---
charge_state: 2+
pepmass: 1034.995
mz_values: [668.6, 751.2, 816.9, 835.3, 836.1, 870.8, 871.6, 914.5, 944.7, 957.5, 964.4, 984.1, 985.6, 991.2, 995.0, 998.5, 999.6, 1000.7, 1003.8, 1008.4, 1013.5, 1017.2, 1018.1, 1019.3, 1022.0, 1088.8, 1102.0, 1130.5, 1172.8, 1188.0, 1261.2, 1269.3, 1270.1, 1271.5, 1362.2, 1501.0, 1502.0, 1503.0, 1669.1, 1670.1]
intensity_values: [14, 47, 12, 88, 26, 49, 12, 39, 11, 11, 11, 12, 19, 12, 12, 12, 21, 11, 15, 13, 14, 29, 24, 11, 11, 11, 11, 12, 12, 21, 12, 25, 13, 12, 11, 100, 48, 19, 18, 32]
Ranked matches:
#1 ELSAPAPGSSDLEFSSTFAR (confidence 90%)
PTMs: none | Formula: C90H137N23O33 | Matched intensity: 43% | Cleavages seen: 6 of 19 | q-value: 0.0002
Assigned peaks:
y14+ 1501.0
y16++ 835.3
y17++ 870.8
y14+ M+1 1502.0
y14++ 751.2
y16+ 1669.1
y6+ 668.6
y10+ 1172.8
y8+ 944.7

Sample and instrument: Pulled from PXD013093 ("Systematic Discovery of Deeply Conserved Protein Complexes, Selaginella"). Species: Selaginella moellendorffii. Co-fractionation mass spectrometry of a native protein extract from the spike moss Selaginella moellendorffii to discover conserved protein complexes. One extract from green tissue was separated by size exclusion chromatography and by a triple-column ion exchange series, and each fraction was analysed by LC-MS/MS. Sample conditions: run type: fraction series; material: green tissue; extract: native protein extract, size exclusion chromatography; fraction: SEC fraction 06. The sample was digested using trypsin. Mass spectrometer used: Orbitrap Fusion Lumos. Expect fragment mass errors of up to 0.5 m/z.